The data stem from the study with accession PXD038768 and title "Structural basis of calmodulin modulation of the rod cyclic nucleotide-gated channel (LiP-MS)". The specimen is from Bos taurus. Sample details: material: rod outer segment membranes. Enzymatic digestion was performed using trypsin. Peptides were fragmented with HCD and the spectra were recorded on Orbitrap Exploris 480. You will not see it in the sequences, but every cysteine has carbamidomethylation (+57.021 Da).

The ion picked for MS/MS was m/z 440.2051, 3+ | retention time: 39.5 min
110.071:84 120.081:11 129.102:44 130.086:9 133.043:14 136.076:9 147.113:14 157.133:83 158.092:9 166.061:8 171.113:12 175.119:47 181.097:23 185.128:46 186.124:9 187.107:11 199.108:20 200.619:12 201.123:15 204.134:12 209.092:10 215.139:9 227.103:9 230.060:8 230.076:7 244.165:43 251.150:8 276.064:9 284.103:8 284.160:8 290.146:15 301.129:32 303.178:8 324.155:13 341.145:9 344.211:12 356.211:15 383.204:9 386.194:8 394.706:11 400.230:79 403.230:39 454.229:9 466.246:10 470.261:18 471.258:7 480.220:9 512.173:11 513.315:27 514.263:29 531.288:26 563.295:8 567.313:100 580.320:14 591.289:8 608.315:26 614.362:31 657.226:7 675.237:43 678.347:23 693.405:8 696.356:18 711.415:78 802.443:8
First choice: YHGDSDLQLDR
Confidence: firm, 99%
Runners-up: none close
Monoisotopic mass: 1317.5949 Da
Explained intensity: 26%
Precursor neutral mass: 1317.593 Da
Termini: one end was not made by the enzyme
Explained peaks:
110.071,H immonium
136.076,Y immonium
158.092,y1-17
175.119,y1
290.146,y2
301.129,b2
403.230,y3
470.261,int. DLQL
514.263,y4-17
531.288,y4
657.226,b6-18
675.237,b6